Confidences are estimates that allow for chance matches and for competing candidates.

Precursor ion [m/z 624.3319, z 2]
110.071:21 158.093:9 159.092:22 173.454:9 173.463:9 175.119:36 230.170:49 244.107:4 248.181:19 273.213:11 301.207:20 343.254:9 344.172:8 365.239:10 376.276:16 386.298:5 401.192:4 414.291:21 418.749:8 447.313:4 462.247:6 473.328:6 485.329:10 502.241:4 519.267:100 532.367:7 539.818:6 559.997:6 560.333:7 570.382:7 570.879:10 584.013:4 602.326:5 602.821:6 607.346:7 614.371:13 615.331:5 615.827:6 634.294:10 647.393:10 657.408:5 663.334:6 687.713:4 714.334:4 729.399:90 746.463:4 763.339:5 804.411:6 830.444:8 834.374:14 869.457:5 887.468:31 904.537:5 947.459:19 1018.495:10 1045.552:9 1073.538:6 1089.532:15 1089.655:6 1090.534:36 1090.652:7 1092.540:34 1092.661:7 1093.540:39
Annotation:
y1 +R 175.119
y4 +TGW 519.267
y5 +D 634.294
y6 +E 763.339
y7 +A 834.374
y8 +L 947.459
b1 +[+229.1629]-A 301.207
b2 +L 414.291
b3 +A 485.329
b4 +E 614.371
b5 +D 729.399
b6 +T 830.444
b7 +G 887.468
b8 +W 1073.538
y1-NH3 158.093
y2-NH3 344.172
y3-NH3 401.192
y4-NH3 502.241
b7-H2O 869.457
a1 273.213
a2 386.298
a8 1045.552
parent-H2O++ 615.331
GW internal 244.107
imm W 159.092
intact tag 230.170
Sequences that fit:
1) [+229.1629]-ALAEDTGWR | 0.99
PTMs: a TMT 6/10/11-plex tag on the N-terminus
Formula: C52[13C]4H87N14[15N]O17
Error: -1.3 ppm
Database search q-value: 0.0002
Organism: Homo sapiens
Observed mass: 1246.649 Da
Residues whose order the peaks leave open: none

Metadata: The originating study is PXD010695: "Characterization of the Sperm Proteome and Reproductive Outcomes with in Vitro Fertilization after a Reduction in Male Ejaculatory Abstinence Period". The sample derives from Homo sapiens. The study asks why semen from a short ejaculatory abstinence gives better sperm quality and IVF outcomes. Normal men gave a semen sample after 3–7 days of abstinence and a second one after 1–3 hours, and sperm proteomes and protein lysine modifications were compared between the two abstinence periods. Recorded for this sample: material: sperm from semen; clinical group: normal. The peptides result from digestion with trypsin. How were the spectra acquired? On Orbitrap Fusion, using HCD.